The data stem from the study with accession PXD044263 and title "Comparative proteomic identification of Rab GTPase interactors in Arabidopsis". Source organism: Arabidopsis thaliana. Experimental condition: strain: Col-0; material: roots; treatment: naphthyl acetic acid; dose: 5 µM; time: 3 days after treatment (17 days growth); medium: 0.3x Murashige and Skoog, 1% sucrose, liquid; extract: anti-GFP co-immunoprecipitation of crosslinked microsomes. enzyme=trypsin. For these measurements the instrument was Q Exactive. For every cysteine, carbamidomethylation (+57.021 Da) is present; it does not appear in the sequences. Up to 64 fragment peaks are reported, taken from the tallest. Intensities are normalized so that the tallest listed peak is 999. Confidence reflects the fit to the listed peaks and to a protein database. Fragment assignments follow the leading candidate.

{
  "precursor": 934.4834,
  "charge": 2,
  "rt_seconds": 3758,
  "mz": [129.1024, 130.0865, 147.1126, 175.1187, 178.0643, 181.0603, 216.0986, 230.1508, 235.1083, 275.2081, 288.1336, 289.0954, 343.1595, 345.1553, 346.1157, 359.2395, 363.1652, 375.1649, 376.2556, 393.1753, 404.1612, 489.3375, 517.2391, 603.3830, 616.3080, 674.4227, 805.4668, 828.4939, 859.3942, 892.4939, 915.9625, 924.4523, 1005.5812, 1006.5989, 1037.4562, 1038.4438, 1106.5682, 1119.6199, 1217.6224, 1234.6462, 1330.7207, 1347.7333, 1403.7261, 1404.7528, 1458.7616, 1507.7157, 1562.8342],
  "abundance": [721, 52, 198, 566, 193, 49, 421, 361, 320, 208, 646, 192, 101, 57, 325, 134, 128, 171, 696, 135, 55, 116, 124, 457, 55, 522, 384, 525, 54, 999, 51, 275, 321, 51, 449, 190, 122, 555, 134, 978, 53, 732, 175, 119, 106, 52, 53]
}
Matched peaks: 147.1126 = y1 +K; 275.2081 = y2 +K; 376.2556 = y3 +T; 489.3375 = y4 +I; 603.3830 = y5 +N; 674.4227 = y6 +A; 805.4668 = y7 +M; 892.4939 = y8 +S; 1005.5812 = y9 +L; 1119.6199 = y10 +N; 1234.6462 = y11 +D; 1347.7333 = y12 +L; 1562.8342 = y14 +SQ; 393.1753 = b4; 129.1024 = y1-H2O; 130.0865 = y1-NH3; 1217.6224 = y11-NH3; 1458.7616 = y13-NH3; 288.1336 = b3-H2O; 375.1649 = b4-H2O; 616.3080 = b6-H2O; 216.0986 = int(SQ); 230.1508 = int(TK); 235.1083 = int(FS); 343.1595 = int(LDN); 345.1553 = int(FSQ-H2O); 363.1652 = int(FSQ); 404.1612 = int(SMAN)
Leading candidate: GTFSQLDNLSMANITKK (99%)
Modified residues: none | Molecular formula: C80H134N22O27S | Precursor mass error: +0.7 ppm | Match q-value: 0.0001 | Organism: Arabidopsis thaliana | Observed mass: 1866.952 Da